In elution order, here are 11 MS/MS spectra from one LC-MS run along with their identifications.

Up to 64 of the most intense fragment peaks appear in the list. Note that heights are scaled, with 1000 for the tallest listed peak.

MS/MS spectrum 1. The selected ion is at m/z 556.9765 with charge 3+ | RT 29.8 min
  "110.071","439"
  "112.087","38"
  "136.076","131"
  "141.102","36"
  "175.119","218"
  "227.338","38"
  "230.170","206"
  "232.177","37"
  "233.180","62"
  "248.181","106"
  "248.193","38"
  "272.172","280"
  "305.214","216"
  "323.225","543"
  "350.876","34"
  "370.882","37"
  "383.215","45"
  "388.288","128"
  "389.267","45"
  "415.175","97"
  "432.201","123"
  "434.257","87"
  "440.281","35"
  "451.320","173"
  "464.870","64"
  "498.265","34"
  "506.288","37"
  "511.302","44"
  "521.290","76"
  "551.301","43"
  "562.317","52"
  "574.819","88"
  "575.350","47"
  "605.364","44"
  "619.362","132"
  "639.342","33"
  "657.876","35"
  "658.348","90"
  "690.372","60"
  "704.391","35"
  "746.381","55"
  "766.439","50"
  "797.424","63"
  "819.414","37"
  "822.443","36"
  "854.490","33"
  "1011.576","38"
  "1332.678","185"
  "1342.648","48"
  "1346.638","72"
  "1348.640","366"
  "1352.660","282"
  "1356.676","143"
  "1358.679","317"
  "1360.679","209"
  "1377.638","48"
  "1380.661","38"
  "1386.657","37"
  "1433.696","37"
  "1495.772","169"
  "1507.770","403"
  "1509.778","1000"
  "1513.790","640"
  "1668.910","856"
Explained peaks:
mz,ion
175.119,y1
432.201,y3
1011.576,y5
506.288,y5(2+)
574.819,y6(2+)
639.342,y7(2+)
521.290,b2
658.348,b3
619.362,b5(2+)
415.175,y3-NH3
551.301,parent-NH3(3+)
1668.910,parent
110.071,imm. H
112.087,imm. R-NH3
305.214,whole tag
Peptide candidates:
  (tmtpro)-SEHFK(tmtpro)PC(cam)R, probability 99%
Theoretical neutral mass: 1667.9063 Da
Matched intensity: 27%
Bonds covered: 5 of 7
Taxon: Rattus norvegicus

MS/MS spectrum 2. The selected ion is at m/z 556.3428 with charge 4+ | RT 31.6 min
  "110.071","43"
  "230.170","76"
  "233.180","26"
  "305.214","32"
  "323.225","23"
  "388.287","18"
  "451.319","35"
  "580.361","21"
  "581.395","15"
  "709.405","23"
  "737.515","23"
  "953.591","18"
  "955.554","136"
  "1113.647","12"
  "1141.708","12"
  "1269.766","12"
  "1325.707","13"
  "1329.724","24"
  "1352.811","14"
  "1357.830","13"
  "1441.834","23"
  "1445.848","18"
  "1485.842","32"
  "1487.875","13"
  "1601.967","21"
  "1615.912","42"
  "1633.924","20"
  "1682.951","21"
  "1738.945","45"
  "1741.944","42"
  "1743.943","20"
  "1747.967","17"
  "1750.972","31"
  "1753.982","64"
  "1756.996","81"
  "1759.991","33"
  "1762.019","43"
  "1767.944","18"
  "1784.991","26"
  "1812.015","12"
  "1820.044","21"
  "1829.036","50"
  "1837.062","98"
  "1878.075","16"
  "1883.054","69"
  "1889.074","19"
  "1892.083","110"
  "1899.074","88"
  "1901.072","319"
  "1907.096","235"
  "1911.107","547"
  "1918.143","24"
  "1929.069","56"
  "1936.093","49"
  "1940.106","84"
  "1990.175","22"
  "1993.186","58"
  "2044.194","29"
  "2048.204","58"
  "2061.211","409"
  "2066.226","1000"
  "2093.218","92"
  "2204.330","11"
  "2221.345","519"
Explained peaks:
mz,ion
451.319,y1
580.361,y2
709.405,y3
1141.708,y4
1269.766,y5
1485.842,y7
737.515,b1
953.591,b3
305.214,whole tag
Peptide candidates:
  (tmtpro)-K(tmtpro)SEQK(tmtpro)EEK(tmtpro), probability 90%
Theoretical neutral mass: 2221.3424 Da
Matched intensity: 4%
Bonds covered: 6 of 7
Taxon: Rattus norvegicus

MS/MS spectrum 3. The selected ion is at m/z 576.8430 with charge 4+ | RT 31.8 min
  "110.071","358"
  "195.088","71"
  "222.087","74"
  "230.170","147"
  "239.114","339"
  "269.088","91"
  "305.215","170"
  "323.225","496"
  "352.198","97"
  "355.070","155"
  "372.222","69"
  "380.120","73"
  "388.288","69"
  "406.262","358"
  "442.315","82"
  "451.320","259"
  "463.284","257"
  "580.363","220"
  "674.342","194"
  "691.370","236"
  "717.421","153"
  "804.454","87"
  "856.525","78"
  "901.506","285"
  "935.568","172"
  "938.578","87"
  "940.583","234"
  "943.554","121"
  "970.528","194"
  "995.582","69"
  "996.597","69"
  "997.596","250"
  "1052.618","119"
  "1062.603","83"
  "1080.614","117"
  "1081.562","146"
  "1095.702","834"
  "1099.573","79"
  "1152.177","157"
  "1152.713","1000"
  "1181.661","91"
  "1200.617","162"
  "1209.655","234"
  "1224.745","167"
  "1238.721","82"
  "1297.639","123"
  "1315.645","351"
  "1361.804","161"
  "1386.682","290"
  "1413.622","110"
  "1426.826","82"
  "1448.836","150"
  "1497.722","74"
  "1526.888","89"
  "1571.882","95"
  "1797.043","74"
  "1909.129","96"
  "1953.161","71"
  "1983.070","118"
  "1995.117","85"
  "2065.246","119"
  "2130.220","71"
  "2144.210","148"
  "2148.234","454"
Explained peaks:
mz,ion
451.320,y1
442.315,y2(2+)
1095.702,y4
1224.745,y5
1361.804,y6
1448.836,y7
406.262,b1
372.222,b4(2+)
856.525,b5
943.554,b6
1080.614,b7
1209.655,b8
1062.603,b7-H2O
1052.618,a7
1181.661,a8
110.071,imm. H
305.215,whole tag
Peptide candidates:
  (tmtpro)-THLSLSHEPDK(tmtpro)K(tmtpro), probability 99%
Theoretical neutral mass: 2303.3419 Da
Matched intensity: 30%
Bonds covered: 8 of 11
Taxon: Rattus norvegicus

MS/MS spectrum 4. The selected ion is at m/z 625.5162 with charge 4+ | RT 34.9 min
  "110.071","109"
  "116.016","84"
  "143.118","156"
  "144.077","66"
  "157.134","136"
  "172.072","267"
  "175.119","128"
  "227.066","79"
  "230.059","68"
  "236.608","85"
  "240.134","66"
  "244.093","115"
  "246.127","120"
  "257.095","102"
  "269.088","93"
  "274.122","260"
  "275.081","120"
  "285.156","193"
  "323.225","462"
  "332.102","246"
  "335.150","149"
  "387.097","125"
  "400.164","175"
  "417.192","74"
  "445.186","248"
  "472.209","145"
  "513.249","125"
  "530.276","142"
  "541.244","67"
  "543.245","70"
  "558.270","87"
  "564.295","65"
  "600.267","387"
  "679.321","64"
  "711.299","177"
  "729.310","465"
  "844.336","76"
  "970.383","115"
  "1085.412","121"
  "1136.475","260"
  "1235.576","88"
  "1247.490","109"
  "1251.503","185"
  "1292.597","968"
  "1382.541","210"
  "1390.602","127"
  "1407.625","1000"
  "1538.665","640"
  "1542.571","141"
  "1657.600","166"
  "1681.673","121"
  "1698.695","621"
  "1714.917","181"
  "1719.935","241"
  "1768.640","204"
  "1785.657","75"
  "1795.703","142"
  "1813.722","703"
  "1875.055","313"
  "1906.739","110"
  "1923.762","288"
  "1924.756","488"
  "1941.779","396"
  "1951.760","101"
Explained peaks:
mz,ion
175.119,y1
335.150,y2
472.209,y3
236.608,y3(2+)
543.245,y4
600.267,y5
729.310,y6
844.336,y7
711.299,y6-H2O
970.383,y9-H2O
1085.412,y10-H2O
110.071,imm. H
Peptide candidates:
  (tmtpro)-LC(cam)NGIQDC(cam)MDGSDEGAHC(cam)R, probability 90%
Theoretical neutral mass: 2498.0368 Da
Matched intensity: 15%
Bonds covered: 7 of 18
Taxon: Rattus norvegicus

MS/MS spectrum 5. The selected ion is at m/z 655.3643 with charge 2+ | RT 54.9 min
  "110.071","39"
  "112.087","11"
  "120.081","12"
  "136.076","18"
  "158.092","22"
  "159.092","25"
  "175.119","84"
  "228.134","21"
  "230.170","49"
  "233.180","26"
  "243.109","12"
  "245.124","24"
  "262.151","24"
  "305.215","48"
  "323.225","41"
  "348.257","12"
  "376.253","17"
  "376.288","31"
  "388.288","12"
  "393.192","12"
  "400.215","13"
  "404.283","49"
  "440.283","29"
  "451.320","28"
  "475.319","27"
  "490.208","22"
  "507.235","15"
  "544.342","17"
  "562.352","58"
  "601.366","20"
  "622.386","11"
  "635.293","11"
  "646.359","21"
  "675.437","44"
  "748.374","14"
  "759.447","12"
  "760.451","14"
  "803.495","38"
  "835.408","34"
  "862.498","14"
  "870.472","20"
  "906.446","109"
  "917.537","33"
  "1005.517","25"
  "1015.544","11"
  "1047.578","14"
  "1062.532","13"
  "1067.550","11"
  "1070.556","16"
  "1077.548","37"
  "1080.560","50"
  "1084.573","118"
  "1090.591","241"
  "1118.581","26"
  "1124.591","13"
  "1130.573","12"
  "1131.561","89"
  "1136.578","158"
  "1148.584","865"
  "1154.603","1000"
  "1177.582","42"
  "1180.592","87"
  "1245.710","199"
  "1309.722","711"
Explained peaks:
mz,ion
175.119,y1
262.151,y2
393.192,y3
507.235,y4
635.293,y5
748.374,y6
835.408,y7
906.446,y8
404.283,b1
475.319,b2
562.352,b3
675.437,b4
803.495,b5
917.537,b6
158.092,y1-NH3
245.124,y2-NH3
490.208,y4-NH3
544.342,b3-H2O
1118.581,b8-NH3
376.288,a1
646.359,parent-H2O(2+)
1309.722,parent
112.087,imm. R-NH3
305.215,whole tag
Peptide candidates:
  (tmtpro)-VASLQNMSR, probability 90%
Theoretical neutral mass: 1308.7145 Da
Matched intensity: 30%
Bonds covered: 8 of 8

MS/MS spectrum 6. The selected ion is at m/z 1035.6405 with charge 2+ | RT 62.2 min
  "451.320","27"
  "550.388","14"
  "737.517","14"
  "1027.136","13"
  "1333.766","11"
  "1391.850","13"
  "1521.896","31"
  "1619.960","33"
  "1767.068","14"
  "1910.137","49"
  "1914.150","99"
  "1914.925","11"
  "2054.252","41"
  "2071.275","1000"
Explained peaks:
mz,ion
451.320,y1
550.388,y2
1333.766,y9
737.517,b1
1391.850,b7
1619.960,b9
1027.136,parent-NH3(2+)
Peptide candidates:
  (tmtpro)-K(tmtpro)LEANNLEVK(tmtpro), probability 90%
Theoretical neutral mass: 2069.2666 Da
Matched intensity: 9%
Bonds covered: 4 of 9
Taxon: Rattus norvegicus

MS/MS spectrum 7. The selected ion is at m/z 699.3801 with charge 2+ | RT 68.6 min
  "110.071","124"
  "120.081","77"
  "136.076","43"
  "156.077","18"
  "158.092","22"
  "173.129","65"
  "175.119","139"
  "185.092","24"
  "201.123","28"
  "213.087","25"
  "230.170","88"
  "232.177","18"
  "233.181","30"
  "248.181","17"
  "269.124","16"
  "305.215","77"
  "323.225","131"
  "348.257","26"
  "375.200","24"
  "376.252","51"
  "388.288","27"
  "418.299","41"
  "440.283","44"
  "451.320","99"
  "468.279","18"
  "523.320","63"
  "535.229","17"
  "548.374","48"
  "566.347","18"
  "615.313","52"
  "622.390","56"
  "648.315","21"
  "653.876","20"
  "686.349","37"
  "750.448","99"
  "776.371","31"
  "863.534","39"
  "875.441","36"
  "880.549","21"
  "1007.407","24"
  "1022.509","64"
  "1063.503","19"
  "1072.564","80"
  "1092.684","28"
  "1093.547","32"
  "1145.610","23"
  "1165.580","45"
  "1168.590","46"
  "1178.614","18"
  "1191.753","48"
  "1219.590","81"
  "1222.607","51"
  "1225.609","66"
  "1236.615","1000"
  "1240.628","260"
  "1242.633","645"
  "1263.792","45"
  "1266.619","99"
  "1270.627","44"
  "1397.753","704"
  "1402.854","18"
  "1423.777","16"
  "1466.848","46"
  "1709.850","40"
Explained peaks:
mz,ion
175.119,y1
375.200,y3
535.229,y4
648.315,y5
776.371,y6
875.441,y7
1022.509,y8
376.252,b1
523.320,b2
622.390,b3
750.448,b4
863.534,b5
158.092,y1-NH3
348.257,a1
1397.753,parent
120.081,imm. F
305.215,whole tag
Peptide candidates:
  (tmtpro)-AFVQLC(cam)AER, probability 90%
Theoretical neutral mass: 1396.7458 Da
Matched intensity: 29%
Bonds covered: 7 of 8
Taxon: Rattus norvegicus

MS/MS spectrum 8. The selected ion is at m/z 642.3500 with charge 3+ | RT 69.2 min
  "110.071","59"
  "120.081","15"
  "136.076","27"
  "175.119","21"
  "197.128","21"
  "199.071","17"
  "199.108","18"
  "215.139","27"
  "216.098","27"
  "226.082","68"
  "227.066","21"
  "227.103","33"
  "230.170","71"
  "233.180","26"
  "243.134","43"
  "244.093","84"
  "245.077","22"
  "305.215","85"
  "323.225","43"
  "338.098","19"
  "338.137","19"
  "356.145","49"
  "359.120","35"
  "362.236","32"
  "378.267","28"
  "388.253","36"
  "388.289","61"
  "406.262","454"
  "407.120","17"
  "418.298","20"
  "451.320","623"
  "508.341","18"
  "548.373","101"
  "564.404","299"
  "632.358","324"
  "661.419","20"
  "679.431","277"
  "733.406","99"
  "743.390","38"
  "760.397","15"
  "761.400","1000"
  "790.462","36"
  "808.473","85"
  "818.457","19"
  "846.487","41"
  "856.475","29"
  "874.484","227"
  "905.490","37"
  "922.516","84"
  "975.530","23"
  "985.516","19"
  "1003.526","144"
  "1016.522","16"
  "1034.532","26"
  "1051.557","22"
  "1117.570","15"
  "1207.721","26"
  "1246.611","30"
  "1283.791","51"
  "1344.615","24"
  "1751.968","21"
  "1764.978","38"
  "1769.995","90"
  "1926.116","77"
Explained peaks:
mz,ion
451.320,y1
564.404,y2
679.431,y3
808.473,y4
922.516,y5
1051.557,y6
760.397,y10(2+)
406.262,b1
632.358,b3
761.400,b4
874.484,b5
1003.526,b6
1117.570,b7
1246.611,b8
661.419,y3-H2O
790.462,y4-H2O
905.490,y5-NH3
1034.532,y6-NH3
743.390,b4-H2O
856.475,b5-H2O
985.516,b6-H2O
1344.615,b9-NH3
378.267,a1
733.406,a4
846.487,a5
975.530,a6
199.108,internal PE-CO
215.139,internal EL-CO
216.098,internal EN-CO
226.082,internal EN-H2O
227.066,internal ED-H2O
227.103,internal PE
243.134,internal EL
244.093,internal EN
245.077,internal ED
338.137,internal PEE-H2O
356.145,internal PEE
359.120,internal NED
305.215,whole tag
Peptide candidates:
  (tmtpro)-TPEELENEDLK(tmtpro), probability 99%
Theoretical neutral mass: 1924.0286 Da
Matched intensity: 83%
Bonds covered: 9 of 10
Taxon: Rattus norvegicus

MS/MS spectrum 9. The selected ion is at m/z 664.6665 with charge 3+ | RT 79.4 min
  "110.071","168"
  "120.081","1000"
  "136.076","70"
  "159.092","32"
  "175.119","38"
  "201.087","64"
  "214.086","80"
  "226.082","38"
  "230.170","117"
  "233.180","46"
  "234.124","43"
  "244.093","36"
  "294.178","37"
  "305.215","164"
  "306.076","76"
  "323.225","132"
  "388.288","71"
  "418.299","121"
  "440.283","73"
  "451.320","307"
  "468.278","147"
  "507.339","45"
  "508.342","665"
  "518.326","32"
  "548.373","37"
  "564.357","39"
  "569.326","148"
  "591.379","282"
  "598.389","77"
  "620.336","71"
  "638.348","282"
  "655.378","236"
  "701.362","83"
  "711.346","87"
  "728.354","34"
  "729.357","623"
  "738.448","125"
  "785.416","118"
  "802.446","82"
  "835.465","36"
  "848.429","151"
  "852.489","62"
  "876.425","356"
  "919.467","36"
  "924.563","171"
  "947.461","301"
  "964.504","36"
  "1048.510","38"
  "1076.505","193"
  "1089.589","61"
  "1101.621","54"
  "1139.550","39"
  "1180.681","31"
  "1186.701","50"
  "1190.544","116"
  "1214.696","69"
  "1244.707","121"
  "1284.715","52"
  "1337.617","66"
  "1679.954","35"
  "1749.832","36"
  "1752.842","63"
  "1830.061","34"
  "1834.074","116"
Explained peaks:
mz,ion
451.320,y1
508.342,y2
655.378,y3
802.446,y4
468.278,b1
569.326,b2
729.357,b3
876.425,b4
947.461,b5
1076.505,b6
1190.544,b7
1337.617,b8
591.379,y3-CH4SO
638.348,y3-NH3
738.448,y4-CH4SO
785.416,y4-NH3
852.489,y5-CH4SO
711.346,b3-H2O
440.283,a1
701.362,a3
848.429,a4
919.467,a5
1048.510,a6
201.087,internal AE
226.082,internal EN-H2O
244.093,internal EN
120.081,imm. F
136.076,imm. Y
305.215,whole tag
Peptide candidates:
  (tmtpro)-YTC(cam)FAENFM(ox)GK(tmtpro), probability 99%
Theoretical neutral mass: 1990.9778 Da
Matched intensity: 72%
Bonds covered: 10 of 10
Taxon: Rattus norvegicus

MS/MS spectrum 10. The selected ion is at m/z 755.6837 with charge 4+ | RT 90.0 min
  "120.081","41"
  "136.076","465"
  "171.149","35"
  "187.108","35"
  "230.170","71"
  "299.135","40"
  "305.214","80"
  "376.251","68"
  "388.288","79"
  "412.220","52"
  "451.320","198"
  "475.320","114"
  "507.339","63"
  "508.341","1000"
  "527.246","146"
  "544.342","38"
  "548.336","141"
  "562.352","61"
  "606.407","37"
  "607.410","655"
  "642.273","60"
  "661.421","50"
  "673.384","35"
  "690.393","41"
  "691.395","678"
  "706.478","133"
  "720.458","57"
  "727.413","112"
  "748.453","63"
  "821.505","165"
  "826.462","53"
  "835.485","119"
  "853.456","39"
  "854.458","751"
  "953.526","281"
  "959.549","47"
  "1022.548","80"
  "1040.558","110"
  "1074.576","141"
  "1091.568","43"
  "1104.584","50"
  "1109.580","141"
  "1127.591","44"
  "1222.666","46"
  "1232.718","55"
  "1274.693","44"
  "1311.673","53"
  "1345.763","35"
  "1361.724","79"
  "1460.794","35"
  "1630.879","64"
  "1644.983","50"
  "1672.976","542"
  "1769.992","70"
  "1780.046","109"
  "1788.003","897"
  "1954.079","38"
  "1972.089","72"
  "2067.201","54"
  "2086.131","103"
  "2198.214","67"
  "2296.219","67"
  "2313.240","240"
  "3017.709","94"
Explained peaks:
mz,ion
451.320,y1
508.341,y2
607.410,y3
706.478,y4
821.505,y5
1232.718,y9
1780.046,y11
2067.201,y14
376.251,b1
475.320,b2
562.352,b3
691.395,b4
854.458,b5
953.526,b6
1040.558,b7
1127.591,b8
1672.976,b10
1788.003,b11
1972.089,b13
2086.131,b14
544.342,b3-H2O
673.384,b4-H2O
1022.548,b7-H2O
1109.580,b8-H2O
1222.666,b9-H2O
1769.992,b11-H2O
1954.079,b13-H2O
2296.219,b16-H2O
826.462,a5
1644.983,a10
187.108,internal VS
299.135,internal PSN
412.220,internal PSNL
527.246,internal PSNLD
548.336,internal K(tmtpro)D
661.421,internal IK(tmtpro)D
720.458,internal SSIK(tmtpro)
748.453,internal SIK(tmtpro)D
136.076,imm. Y
305.214,whole tag
Peptide candidates:
  (tmtpro)-AVSEYVSSIK(tmtpro)DPSNLDVVGK(tmtpro), probability 99%
Theoretical neutral mass: 3018.7059 Da
Matched intensity: 82%
Bonds covered: 18 of 19
Taxon: Rattus norvegicus

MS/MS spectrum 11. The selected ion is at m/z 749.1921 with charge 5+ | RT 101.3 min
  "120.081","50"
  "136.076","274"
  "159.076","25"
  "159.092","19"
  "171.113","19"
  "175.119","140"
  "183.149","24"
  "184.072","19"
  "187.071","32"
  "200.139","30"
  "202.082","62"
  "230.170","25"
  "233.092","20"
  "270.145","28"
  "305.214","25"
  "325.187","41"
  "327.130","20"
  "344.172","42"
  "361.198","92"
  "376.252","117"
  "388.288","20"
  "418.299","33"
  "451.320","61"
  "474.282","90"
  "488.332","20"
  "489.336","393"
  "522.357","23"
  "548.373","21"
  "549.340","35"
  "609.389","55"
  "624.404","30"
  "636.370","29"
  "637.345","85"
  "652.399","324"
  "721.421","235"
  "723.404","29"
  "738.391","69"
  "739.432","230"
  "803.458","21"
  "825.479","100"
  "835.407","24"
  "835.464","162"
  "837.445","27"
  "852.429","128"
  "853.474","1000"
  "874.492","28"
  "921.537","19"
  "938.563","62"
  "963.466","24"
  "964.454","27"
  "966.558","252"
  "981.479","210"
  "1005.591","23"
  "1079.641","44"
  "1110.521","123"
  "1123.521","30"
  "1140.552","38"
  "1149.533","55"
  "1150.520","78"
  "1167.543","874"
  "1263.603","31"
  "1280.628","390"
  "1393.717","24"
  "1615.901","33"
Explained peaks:
mz,ion
451.320,y1
522.357,y2
609.389,y3
1615.901,y9
418.299,b1
549.340,b2
636.370,b3
723.404,b4
837.445,b5
1140.552,b8
1123.521,b8-NH3
120.081,imm. F
305.214,whole tag
Peptide candidates:
  (tmtpro)-LMSSNSTDLPLNIEC(cam)FMNDK(tmtpro)DVSAK(tmtpro), probability 90%
Theoretical neutral mass: 3740.9245 Da
Matched intensity: 7%
Bonds covered: 10 of 24
Taxon: Rattus norvegicus

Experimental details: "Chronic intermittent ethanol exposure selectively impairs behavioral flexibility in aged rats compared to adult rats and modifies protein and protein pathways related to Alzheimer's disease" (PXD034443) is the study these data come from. Organism of origin: Rattus norvegicus. The proteins were cleaved with trypsin. Acquisition instrument: Q Exactive HF.